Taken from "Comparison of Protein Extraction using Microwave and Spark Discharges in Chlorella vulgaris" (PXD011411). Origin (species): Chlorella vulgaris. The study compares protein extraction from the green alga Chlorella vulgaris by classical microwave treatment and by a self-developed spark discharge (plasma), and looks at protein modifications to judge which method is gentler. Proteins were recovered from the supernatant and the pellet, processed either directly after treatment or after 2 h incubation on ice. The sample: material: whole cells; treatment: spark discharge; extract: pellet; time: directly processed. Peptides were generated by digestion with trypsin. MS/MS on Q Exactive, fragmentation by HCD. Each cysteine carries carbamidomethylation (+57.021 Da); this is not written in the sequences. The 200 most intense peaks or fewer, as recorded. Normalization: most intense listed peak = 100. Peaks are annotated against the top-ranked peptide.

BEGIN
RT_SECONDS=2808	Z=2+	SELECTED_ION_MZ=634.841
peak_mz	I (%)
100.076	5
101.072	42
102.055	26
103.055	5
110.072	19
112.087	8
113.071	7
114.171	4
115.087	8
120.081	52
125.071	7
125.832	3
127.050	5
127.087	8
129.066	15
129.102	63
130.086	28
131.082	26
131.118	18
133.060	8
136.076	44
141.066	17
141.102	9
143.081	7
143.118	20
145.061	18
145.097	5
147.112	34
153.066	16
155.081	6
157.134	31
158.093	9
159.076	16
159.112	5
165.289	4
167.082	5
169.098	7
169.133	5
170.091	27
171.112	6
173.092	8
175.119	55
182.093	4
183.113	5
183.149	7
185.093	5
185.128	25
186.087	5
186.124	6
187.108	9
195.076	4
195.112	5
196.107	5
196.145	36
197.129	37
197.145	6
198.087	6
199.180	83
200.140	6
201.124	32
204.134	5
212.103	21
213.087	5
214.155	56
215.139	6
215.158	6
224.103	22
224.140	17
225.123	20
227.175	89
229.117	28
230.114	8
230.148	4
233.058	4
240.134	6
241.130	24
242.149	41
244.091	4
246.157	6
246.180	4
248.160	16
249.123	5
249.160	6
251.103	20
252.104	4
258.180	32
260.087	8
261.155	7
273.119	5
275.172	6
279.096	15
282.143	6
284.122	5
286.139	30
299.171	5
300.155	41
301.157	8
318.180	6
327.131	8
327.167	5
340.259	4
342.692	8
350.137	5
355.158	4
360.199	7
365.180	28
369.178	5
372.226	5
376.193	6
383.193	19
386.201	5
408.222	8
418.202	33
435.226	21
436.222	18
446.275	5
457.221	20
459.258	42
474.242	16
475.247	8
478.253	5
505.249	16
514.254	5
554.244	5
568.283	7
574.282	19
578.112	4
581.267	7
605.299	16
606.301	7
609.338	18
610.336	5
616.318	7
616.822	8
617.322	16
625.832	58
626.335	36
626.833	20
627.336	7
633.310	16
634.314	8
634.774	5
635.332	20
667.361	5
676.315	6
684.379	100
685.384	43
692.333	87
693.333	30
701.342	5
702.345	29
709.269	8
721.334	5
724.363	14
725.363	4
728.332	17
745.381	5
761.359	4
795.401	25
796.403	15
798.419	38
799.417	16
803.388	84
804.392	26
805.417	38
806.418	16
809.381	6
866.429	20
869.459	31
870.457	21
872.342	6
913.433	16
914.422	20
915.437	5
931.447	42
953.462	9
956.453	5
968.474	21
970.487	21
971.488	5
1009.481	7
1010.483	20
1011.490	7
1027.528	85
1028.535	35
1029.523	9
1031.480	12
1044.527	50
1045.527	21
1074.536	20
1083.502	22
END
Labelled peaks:
a1: 101.072
imm(R-NH3): 112.087
y1-NH3: 158.093
y1: 175.119
internal GTA-H2O: 212.103
a2: 214.155
a2 iso1: 215.158
b2-H2O: 224.140
b2-NH3: 225.123
internal GTA: 230.114
b2: 242.149
y2: 246.157
b3-NH3: 282.143
b3: 299.171
y6(2+): 342.692
y3: 360.199
b4-NH3: 383.193
y4: 474.242
y4 iso1: 475.247
precursor-H2O(2+): 625.832
precursor-H2O(2+) iso1: 626.335
precursor-H2O(2+) iso2: 626.833
precursor-H2O(2+) iso3: 627.336
y6: 684.379
y6 iso1: 685.384
y7: 798.419
y7 iso1: 799.417
y8: 869.459
y8 iso1: 870.457
y10: 1027.528
y10 iso1: 1028.535
Top hit: QLGTANPLNNAR (confidence 99%)
Chemical formula: C52H89N19O18; Calculated mass: 1267.6633 Da; Cleavages seen: 9 of 11; From protein: Small ribosomal subunit protein uS5c (D9Q98_008602, A0A9D4YU90); Location: 192-203; Order not shown by the fragments: Q1-L2, P7-L8